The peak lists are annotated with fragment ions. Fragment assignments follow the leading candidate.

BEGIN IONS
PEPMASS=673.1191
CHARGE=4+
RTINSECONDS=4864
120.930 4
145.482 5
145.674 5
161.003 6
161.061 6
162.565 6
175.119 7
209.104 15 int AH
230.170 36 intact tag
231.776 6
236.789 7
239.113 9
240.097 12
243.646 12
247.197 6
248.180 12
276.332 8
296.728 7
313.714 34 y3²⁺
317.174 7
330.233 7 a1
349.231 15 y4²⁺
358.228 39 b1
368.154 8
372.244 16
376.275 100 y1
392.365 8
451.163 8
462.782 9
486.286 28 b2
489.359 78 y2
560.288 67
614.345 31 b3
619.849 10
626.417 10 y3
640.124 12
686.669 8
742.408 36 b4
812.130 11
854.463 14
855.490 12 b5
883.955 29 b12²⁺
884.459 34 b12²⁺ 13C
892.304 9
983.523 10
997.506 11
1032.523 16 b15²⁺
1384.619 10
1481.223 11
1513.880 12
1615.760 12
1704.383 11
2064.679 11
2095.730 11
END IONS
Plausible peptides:
- (+229.16)-QQQQLQQQQQRDPEAHIK(+229.16), probability 99%
Chemical formula: C108[13C]8H191N35[15N]2O36 | Theoretical neutral mass: 2688.4462 Da | Explained intensity: 56% | Backbone bonds with an ion: 10 of 17 | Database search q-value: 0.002 | Source protein: Misshapen-like kinase 1 (MINK1, Q8N4C8) | Position in protein: 371-388 | Species: Homo sapiens | Neutral mass: 2688.447 Da | Residues the ladder does not order: Q6-D12, P13-E14

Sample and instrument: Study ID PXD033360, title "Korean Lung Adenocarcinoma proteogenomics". Sample organism: Homo sapiens. Experimental condition: material: lung tissue; clinical group: never-smoker lung adenocarcinoma without EGFR or ALK alteration; extract: tryptic peptides, high-pH reversed-phase fraction, global proteome; fraction: 3. Cleaved with trypsin. For these measurements the instrument was Q Exactive and fragmentation was done by HCD.